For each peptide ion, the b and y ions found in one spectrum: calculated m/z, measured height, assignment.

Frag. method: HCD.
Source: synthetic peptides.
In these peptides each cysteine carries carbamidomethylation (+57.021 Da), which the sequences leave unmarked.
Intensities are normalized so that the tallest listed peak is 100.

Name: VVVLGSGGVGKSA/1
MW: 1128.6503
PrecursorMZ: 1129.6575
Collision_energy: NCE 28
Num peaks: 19
199.144 15 b2
298.213 51 b3
305.182 13 y3
362.203 30 y4
411.297 19 b4
461.272 15 y5
518.293 33 y6
555.350 12 b6
575.315 73 y7
612.372 15 b7
662.347 48 y8
669.393 92 b8
719.368 100 y9
768.461 78 b9
825.483 29 b10
832.452 89 y10
931.521 55 y11
953.578 27 b11
1040.610 88 b12

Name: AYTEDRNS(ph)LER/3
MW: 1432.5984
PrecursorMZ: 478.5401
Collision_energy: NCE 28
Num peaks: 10
175.119 5 y1
235.108 12 b2
304.162 2 y2
336.155 2 b3
417.246 5 y3
427.698 3 y6²⁺
485.211 10 y7²⁺
549.732 11 y8²⁺
600.256 100 y9²⁺
681.788 12 y10²⁺

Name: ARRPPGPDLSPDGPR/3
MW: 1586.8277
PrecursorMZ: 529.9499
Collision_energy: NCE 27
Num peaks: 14
175.119 2 y1
271.140 2 y5²⁺
329.193 49 y3
384.247 2 b3
424.230 25 b8²⁺
524.288 13 b10²⁺
541.273 4 y5
602.801 2 y12²⁺
628.305 2 y6
630.328 100 b12²⁺
658.839 3 b13²⁺
680.852 2 y13²⁺
707.365 2 b14²⁺
741.389 10 y7

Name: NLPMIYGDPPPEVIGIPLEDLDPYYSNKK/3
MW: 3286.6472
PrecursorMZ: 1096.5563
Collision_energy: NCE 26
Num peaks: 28
228.134 13 b2
325.187 15 b3
389.251 2 y3
450.235 8 y7²⁺
456.228 19 b4
476.283 6 y4
569.312 21 b5
639.346 4 y5
732.375 9 b6
789.396 2 b7
791.393 40 y13²⁺
847.935 2 y14²⁺
876.446 2 y15²⁺
899.462 51 y7
904.423 8 b8
1014.489 8 y8
1095.570 4 y19²⁺
1098.529 4 b10
1127.573 8 y9
1144.096 11 y20²⁺
1192.623 100 y21²⁺
1242.600 6 y10
1250.136 2 y22²⁺
1278.647 9 y23²⁺
1360.179 8 y24²⁺
1371.643 4 y11
1581.780 40 y13
1751.885 4 y15

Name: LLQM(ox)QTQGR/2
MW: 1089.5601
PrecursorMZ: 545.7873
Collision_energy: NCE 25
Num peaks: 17
175.119 2 y1
227.175 26 b2
232.140 17 y2
355.234 14 b3
360.199 10 y3
368.674 1 y6²⁺
432.703 100 y7²⁺
461.247 17 y4
489.245 33 y8²⁺
502.269 6 b4
589.305 14 y5
630.328 3 b5
731.376 2 b6
736.341 26 y6
859.434 2 b7
864.399 30 y7
977.483 2 y8

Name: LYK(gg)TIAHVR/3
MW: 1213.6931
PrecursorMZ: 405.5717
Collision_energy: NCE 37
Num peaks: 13
175.119 39 y1
206.127 10 y3²⁺
241.645 6 y4²⁺
274.187 25 y2
277.155 6 b2
298.187 2 y5²⁺
348.711 2 y6²⁺
411.246 33 y3
482.283 73 y4
519.293 3 b3
595.367 55 y5
696.415 100 y6
938.553 6 y7

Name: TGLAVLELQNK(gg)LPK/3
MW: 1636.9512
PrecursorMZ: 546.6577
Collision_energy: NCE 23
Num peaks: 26
147.113 2 y1
159.076 23 b2
244.166 33 y2
272.160 28 b3
343.198 15 b4
357.250 7 y3
421.248 5 y6²⁺
442.266 13 b5
477.790 11 y7²⁺
542.311 8 y8²⁺
555.350 6 b6
598.854 36 y9²⁺
641.362 5 b11²⁺
648.388 45 y10²⁺
683.906 100 y11²⁺
684.393 82 b7
697.904 2 b12²⁺
713.430 18 y5
740.448 47 y12²⁺
768.959 29 y13²⁺
797.477 3 b8
841.489 12 y6
925.535 1 b9
954.573 6 y7
1083.616 4 y8
1196.700 2 y9

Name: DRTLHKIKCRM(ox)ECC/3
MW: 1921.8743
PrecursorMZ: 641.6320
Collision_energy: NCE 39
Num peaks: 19
179.048 42 y1
272.135 9 b2
312.167 9 b5²⁺
339.079 15 y2
373.183 7 b3
376.214 100 b6²⁺
432.756 41 b7²⁺
486.267 34 b4
496.804 5 b8²⁺
530.196 5 y7²⁺
586.738 2 y8²⁺
623.326 67 b5
654.870 4 b10²⁺
751.421 31 b6
792.909 3 b12²⁺
864.505 6 b7
931.289 9 y6
1059.384 10 y7
1172.468 4 y8

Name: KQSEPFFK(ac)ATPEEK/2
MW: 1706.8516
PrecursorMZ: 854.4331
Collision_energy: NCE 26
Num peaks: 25
147.113 5 y1
257.161 9 b2
276.155 20 y2
344.193 5 b3
473.235 30 b4
502.251 65 y4
603.298 14 y5
618.319 4 y10²⁺
674.336 18 y6
717.357 5 b6
781.380 17 b13²⁺
790.386 21 y13²⁺
844.441 20 y7
864.425 5 b7
991.509 13 y8
1034.531 14 b8
1105.568 13 b9
1138.578 5 y9
1206.615 49 b10
1235.631 100 y10
1364.673 10 y11
1432.711 11 b12
1451.705 49 y12
1561.753 10 b13
1579.764 11 y13

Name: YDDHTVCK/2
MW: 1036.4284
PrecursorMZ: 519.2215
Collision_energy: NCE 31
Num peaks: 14
147.113 23 y1
279.098 15 b2
307.143 39 y2
322.663 21 y5²⁺
380.176 51 y6²⁺
394.124 5 b3
406.212 8 y3
437.690 100 y7²⁺
507.260 35 y4
531.183 8 b4
632.231 5 b5
644.318 36 y5
759.345 17 y6
874.372 82 y7